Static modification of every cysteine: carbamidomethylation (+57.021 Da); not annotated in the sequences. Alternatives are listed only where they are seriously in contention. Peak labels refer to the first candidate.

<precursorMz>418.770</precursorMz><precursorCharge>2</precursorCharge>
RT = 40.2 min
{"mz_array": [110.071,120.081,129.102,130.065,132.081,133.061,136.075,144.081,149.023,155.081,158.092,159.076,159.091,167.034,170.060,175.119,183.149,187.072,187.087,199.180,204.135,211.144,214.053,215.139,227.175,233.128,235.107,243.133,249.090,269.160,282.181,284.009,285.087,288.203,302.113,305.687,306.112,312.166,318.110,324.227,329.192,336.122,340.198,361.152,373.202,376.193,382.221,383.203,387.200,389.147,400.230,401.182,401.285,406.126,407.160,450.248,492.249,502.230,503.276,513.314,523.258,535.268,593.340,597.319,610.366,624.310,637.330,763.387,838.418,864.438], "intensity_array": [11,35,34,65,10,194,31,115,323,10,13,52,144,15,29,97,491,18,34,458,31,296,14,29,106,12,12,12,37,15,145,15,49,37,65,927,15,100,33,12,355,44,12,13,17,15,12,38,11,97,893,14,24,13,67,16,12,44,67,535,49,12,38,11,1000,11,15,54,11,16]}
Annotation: y1 at 175.119, y3 at 329.192, y4 at 400.230, y5 at 513.314, y6 at 610.366, y6^2 at 305.687, b2 at 227.175, b3 at 324.227, y1-NH3 at 158.092, y3-NH3 at 312.166, y4-H2O at 382.221, y4-NH3 at 383.203, y6-NH3 at 593.340, a2 at 199.180, internal-PG at 155.081, internal-LP-CO at 183.149, internal-LP at 211.144, internal-PLA at 282.181
Candidates, best first: {"LLPLAPGR": "very high"}
Elemental formula: C39H69N11O9
Protein match: N-acetylglucosamine-6-sulfatase (GNS, P15586)
Precursor neutral mass: 835.525 Da
Order not fixed by the main ion series: P6-G7

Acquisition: Sampled organism(s): Homo sapiens. Digestion: trypsin. Tandem mass spectra were obtained by HCD.